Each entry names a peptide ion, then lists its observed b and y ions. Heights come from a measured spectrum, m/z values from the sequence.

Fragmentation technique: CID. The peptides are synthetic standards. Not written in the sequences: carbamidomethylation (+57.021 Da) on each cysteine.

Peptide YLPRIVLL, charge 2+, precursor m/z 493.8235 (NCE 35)
245.186;170 y2
277.155;400 b2
344.254;20 y3
355.750;190 y6^2+
371.734;30 b6^2+
428.276;320 b7^2+
457.338;10 y4
530.309;20 b4
643.393;30 b5
710.492;1000 y6
742.461;280 b6
855.545;170 b7

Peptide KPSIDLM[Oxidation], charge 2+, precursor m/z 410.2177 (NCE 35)
166.053;541 y1
226.155;262 b2
279.137;394 y2
313.187;49 b3
327.695;49 b6^2+
394.164;377 y3
426.271;377 b4
507.248;98 y4
541.298;426 b5
594.280;148 y5
654.382;1000 b6
691.333;33 y6

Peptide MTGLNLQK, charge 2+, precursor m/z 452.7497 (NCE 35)
147.113;40 y1
233.095;310 b2
275.171;20 y2
290.117;20 b3
387.229;60 y7^2+
388.255;30 y3
403.201;50 b4
502.298;120 y4
517.244;10 b5
615.382;40 y5
630.328;20 b6
672.404;1000 y6
758.387;70 b7
773.452;350 y7

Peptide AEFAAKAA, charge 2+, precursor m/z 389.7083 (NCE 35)
161.092;60 y2
201.087;460 b2
289.187;160 y3
345.184;40 b7^2+
348.155;130 b3
354.190;30 y7^2+
360.224;120 y4
419.193;80 b4
431.261;210 y5
490.230;50 b5
578.330;1000 y6
618.325;110 b6
689.362;90 b7

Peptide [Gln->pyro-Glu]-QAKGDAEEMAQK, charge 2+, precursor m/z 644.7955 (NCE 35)
275.171;70 y2
311.171;90 b3
346.208;210 y3
368.193;120 b4
406.675;20 b8^2+
461.203;20 y8^2+
472.195;30 b9^2+
477.249;500 y4
483.220;610 b5
507.713;40 b10^2+
554.257;850 b6
571.743;30 b11^2+
589.280;50 y11^2+
606.292;470 y5
683.299;160 b7
735.334;410 y6
806.371;810 y7
812.342;290 b8
921.398;290 y8
943.383;220 b9
978.420;1000 y9
1014.420;170 b10
1106.515;10 y10
1142.478;270 b11

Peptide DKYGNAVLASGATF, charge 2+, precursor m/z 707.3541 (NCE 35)
244.129;42 b2
267.134;250 y2
395.193;42 y4
407.193;83 b3
464.214;208 b4
482.225;333 y5
538.772;42 b11^2+
553.262;542 y6
574.291;125 b12^2+
578.257;83 b5
624.815;1000 b13^2+
649.294;333 b6
666.346;958 y7
748.362;958 b7
765.414;250 y8
836.451;125 y9
861.446;833 b8
932.484;917 b9
950.494;83 y10
1007.516;125 y11
1019.516;292 b10
1076.537;83 b11
1147.574;542 b12
1170.579;167 y12
1248.622;83 b13